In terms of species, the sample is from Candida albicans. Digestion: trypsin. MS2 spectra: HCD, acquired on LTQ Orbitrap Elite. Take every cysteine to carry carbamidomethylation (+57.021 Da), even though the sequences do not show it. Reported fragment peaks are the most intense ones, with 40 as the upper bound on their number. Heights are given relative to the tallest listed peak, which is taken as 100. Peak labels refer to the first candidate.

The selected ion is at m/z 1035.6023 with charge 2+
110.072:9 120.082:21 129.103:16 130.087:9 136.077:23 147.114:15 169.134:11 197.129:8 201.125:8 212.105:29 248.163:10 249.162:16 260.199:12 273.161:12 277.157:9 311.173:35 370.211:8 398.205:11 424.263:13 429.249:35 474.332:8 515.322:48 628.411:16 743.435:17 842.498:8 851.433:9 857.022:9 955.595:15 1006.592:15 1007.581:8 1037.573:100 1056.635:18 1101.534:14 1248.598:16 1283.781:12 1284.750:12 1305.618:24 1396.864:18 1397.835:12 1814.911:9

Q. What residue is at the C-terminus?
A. Lysine, written K.

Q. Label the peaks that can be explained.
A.
* 147.114 = y1
* 248.163 = y2
* 515.322 = y5
* 628.411 = y6
* 743.435 = y7
* 842.498 = y8
* 955.595 = y9
* 1056.635 = y10
* 1283.781 = y12
* 1396.864 = y13
* 277.157 = b2
* 129.103 = y1-H2O
* 130.087 = y1-NH3
* 249.162 = a2
* 311.173 = internal PNV
* 398.205 = internal SPNV
* 136.077 = imm(Y)

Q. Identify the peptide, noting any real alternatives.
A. IYSPNVLNLTLVDLPGLTK
Confidence in the match: 99%
Not ruled out: none close

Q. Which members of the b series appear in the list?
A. b2.

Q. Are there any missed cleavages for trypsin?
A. No site was missed.

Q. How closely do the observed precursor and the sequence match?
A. Using the theoretical m/z of 1035.5959, one obtains an error of +6.2 ppm.